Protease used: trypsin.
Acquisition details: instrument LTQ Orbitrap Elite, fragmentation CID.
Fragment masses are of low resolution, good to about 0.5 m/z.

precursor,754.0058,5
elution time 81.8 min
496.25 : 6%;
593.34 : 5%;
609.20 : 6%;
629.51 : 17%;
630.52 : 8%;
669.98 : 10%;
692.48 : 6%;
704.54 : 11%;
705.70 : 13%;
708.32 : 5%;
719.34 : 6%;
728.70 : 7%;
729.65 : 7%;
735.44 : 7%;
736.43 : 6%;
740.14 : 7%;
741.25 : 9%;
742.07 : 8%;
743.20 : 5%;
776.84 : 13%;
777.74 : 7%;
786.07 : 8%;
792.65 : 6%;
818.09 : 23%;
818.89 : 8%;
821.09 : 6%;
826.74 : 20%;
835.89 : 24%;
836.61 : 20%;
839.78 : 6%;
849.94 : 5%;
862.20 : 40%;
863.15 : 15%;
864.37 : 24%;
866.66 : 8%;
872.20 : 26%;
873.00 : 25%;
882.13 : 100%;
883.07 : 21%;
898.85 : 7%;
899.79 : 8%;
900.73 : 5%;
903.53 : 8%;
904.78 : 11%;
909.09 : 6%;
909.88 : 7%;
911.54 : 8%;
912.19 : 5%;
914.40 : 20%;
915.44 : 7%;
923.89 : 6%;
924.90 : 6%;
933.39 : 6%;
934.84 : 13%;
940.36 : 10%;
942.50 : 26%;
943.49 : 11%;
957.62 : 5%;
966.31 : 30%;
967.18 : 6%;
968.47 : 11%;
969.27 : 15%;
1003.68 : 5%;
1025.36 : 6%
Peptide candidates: {"IEALAEDFSDKHHALFLGRGDQYPIALEGALKLK": "90%"}
Mods: none | Elemental formula: C172H269N45O50 | Calculated monoisotopic mass: 3764.9890 Da | Error: +1.0 ppm | Explained intensity: 12% | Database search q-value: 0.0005 | Stretches of unproven order: I1-I25, L27-E28, G29-K34
Fragment matches: y6 (629.51), y9 (942.50), b26^3+ (966.31), y6 iso1 (630.52), y9 iso1 (943.49)